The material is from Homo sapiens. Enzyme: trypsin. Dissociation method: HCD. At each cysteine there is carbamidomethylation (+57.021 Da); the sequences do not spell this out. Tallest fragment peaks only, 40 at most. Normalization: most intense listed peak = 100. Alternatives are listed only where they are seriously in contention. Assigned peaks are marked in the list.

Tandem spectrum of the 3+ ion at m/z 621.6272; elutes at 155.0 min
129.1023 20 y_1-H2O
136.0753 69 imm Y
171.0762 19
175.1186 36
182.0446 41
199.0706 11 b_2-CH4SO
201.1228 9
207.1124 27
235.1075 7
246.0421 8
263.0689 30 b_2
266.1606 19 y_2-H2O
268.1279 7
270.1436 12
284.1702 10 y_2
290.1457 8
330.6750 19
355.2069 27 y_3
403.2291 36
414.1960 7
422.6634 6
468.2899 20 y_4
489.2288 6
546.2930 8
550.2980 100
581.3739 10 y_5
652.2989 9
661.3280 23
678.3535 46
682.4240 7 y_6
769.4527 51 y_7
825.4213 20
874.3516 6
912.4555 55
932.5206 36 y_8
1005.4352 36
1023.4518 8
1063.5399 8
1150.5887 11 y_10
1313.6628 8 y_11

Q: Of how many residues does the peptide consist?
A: Its length is 16 residues.

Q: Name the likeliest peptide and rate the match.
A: DM(+15.99)SSIYSMYSTLLAHK
Chance of being right: 99%

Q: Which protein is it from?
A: Small subunit processome component 20 homolog (UTP20, O75691), residues 166 to 181.

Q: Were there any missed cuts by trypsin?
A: Zero.

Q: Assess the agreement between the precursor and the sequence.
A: A theoretical m/z of 621.6270 puts the error at +0.4 ppm.

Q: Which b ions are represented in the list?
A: b2.